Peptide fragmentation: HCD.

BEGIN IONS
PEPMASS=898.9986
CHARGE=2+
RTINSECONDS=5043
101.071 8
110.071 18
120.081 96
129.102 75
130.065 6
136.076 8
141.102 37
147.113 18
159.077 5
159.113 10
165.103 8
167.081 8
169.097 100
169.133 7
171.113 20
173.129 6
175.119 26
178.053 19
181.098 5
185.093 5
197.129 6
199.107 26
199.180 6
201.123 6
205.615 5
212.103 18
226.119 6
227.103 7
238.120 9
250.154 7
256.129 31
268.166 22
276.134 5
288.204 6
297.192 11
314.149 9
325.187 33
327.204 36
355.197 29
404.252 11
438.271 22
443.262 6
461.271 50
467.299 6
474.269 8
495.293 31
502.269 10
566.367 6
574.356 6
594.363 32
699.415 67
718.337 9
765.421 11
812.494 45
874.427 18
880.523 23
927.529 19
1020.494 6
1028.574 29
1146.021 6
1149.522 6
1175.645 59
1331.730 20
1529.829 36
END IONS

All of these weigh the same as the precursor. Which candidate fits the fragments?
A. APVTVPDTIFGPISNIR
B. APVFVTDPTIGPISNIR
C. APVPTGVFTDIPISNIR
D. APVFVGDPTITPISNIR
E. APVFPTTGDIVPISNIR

Candidate C.

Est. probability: 0.99
Marked peaks: 120.081 (Imm-F); 141.102 (a2+); 159.077 (int TG); 169.097 (b2+); 169.133 (int PV-CO); 171.113 (int PT-CO); 173.129 (int IS-CO); 175.119 (y1+); 181.098 (int PT-H2O); 197.129 (int PV); 199.107 (int PT); 201.123 (int IS); 238.120 (int PTG-H2O); 250.154 (b3-H2O+); 256.129 (int PTG); 268.166 (b3+); 288.204 (y2+); 355.197 (int VPTG); 502.269 (int PTGVF); 699.415 (y6+); 765.421 (y14++); 812.494 (y7+); 927.529 (y8+); 1028.574 (y9+); 1175.645 (y10+); 1331.730 (y12+); 1529.829 (y14+)